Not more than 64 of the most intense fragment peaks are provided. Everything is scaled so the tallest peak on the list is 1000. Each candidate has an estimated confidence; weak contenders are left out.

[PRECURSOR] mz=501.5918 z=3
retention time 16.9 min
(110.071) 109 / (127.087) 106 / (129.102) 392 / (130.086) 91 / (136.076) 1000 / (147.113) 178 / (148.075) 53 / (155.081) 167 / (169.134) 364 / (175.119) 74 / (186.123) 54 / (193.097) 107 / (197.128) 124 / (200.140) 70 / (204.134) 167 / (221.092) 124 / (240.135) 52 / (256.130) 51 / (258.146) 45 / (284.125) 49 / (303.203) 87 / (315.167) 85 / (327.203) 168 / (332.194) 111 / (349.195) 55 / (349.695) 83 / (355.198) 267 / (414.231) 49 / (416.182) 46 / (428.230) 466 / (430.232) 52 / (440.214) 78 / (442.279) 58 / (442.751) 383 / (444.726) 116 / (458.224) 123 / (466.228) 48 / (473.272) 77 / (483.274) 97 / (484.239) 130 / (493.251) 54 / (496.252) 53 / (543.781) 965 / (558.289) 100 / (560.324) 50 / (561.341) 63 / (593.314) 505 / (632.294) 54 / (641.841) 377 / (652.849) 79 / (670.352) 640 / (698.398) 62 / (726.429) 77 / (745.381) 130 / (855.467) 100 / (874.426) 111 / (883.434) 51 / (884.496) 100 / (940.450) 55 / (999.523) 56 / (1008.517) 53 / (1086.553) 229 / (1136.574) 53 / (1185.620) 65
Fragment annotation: {"147.113": "y1 +K", "204.134": "y2 +G", "332.194": "y4 +GA", "558.289": "y6 +PE", "884.496": "y9 +GRL", "442.751": "y9++", "999.523": "y10 +D", "1086.553": "y11 +S", "543.781": "y11++", "1185.620": "y12 +V", "593.314": "y12++", "641.841": "y13++ +P", "428.230": "y13+++", "670.352": "y14++ +G", "221.092": "b2 +YG", "129.102": "y1-H2O", "130.086": "y1-NH3", "186.123": "y2-H2O", "258.146": "y3-NH3", "315.167": "y4-NH3", "193.097": "a2", "127.087": "internal GP-CO", "155.081": "internal GP", "169.134": "internal PV-CO", "197.128": "internal PV", "284.125": "internal PEG", "136.076": "immonium Y"}
Possible sequences:
* YGPVSDGRLPEGAGK - confident, 99%
Mods: none; Molecular formula: C65H103N19O22; Theoretical neutral mass: 1501.7525 Da; Mass error: +0.7 ppm; Explained intensity: 70%; Protein: Uncharacterized protein (Amuc_1267, B2URK7); Protein positions: 212-226; Protein's organism: Akkermansia muciniphila; Order not fixed by the main ion series: G7-L9, P10-E11, G12-A13

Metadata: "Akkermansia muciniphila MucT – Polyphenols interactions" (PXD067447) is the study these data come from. Organism(s): Akkermansia muciniphila ATCC BAA-835. Sample conditions: strain: MucT (ATCC BAA-835); material: cells; medium: basal medium; treatment: vehicle control; time: 12 h. Digestion was done with trypsin. For these measurements the instrument was Orbitrap Exploris 480 and fragmentation was done by HCD.